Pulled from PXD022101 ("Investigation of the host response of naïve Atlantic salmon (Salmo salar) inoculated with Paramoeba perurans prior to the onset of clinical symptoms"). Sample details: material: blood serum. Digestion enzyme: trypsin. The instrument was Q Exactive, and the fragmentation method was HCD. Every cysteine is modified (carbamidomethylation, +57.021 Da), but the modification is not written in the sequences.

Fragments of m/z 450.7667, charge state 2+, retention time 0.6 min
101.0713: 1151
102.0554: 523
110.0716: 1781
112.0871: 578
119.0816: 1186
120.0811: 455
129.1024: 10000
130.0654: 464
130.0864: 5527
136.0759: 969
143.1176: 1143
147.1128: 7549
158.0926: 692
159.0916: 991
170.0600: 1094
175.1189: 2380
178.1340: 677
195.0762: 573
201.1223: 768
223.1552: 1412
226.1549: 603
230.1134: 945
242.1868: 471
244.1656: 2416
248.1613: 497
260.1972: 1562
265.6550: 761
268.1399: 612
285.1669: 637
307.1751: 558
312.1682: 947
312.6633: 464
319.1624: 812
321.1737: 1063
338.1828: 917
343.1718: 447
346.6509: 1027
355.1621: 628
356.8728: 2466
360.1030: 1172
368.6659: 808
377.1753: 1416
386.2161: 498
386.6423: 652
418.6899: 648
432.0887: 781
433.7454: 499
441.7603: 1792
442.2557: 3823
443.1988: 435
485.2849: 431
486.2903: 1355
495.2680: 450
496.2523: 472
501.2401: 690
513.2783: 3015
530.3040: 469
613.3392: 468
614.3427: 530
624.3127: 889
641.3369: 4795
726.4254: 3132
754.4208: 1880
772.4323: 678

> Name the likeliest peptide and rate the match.
QRVEQLK
How sure: confident

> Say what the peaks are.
{"a1": 101.0713, "Imm-E": 102.0554, "Imm-R-17": 112.0871, "y1-18": 129.1024, "y1-17": 130.0864, "y1": 147.1128, "y2-18": 242.1868, "y2": 260.1972, "b2-17": 268.1399, "b2": 285.1669, "b5-18^2": 312.1682, "b5^2": 321.1737, "p-18^2": 441.7603, "p-17^2": 442.2557, "a4": 485.2849, "b4-18": 495.2680, "b4-17": 496.2523, "b4": 513.2783, "a5": 613.3392, "b5-17": 624.3127, "b5": 641.3369, "a6": 726.4254, "b6": 754.4208}

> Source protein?
Apolipoprotein A-I (LOC106577499, A0A1S3N6U9), residues 131 to 137 (shared; other genes: 3).